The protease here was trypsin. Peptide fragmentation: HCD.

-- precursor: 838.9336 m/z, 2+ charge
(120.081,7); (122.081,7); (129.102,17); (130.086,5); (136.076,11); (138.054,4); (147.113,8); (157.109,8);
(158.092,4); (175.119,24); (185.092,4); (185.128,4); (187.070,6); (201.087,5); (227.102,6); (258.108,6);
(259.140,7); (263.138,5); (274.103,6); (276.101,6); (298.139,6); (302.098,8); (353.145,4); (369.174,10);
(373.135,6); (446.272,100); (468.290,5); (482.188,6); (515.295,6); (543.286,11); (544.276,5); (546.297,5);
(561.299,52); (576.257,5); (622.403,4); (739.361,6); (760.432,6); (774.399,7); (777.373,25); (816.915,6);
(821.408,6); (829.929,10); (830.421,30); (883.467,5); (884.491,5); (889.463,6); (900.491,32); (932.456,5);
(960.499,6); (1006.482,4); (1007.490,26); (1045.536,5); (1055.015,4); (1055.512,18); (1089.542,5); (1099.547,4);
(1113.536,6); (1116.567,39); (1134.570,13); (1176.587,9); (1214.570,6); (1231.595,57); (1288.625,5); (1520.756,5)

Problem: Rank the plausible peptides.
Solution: RGPLVVYDTDN(deam)GITR (almost certain)

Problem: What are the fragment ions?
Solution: imm Y = 136.08 | y1-H2O = 157.11 | y1-NH3 = 158.09 | y1 = 175.12 | y2-NH3 = 259.14 | internal VY = 263.14 | y4 = 446.27 | y5-H2O = 543.29 | y5-NH3 = 544.28 | y5 = 561.30 | b6 = 622.40 | y7 = 777.37 | precursor-H2O(2+) = 829.93 | precursor-NH3(2+) = 830.42 | b8-NH3 = 883.47 | b8 = 900.49 | b10-NH3 = 1099.55 | b10 = 1116.57 | b11-NH3 = 1214.57 | b11 = 1231.60 | b12 = 1288.63 | y14 = 1520.76